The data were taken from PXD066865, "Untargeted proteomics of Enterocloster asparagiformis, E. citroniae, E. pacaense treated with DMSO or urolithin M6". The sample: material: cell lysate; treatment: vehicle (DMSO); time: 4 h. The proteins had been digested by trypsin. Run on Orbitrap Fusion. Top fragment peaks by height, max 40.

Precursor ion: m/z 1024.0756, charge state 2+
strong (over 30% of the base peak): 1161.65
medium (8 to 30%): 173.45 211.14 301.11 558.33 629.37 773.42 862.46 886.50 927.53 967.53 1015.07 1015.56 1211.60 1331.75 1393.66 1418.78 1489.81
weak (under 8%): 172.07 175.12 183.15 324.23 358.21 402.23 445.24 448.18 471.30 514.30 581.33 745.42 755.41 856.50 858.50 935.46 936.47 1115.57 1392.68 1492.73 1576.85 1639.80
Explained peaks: {"y1 +R": 175.12, "y8": 856.50, "y9 +A": 927.53, "y11 +PH": 1161.65, "y11++": 581.33, "y13 +GL": 1331.75, "y16 +SAS": 1576.85, "y17++ +F": 862.46, "y19++ +PI": 967.53, "b2 +LP": 211.14, "b3 +I": 324.23, "b4 +F": 471.30, "b5 +S": 558.33, "b6 +A": 629.37, "b8 +SG": 773.42, "b9 +L": 886.50, "b14": 1418.78, "b15 +A": 1489.81, "b15++": 745.42, "b8-H2O": 755.41, "a2": 183.15, "a9": 858.50, "prec-H2O++": 1015.07, "prec-NH3++": 1015.56, "int(PIF)": 358.21, "int(PIFS)": 445.24}
Ranked matches:
- LPIFSASGLPHANLAAQIAR (0.99)
Molecular formula: C93H151N27O25 | Monoisotopic mass: 2046.1374 Da | Mass error: -0.4 ppm | Intensity explained: 75% | Bonds covered: 14 of 19 | Neutral mass: 2046.137 Da | Stretches of unproven order: P10-H11, N13-L14, A16-A19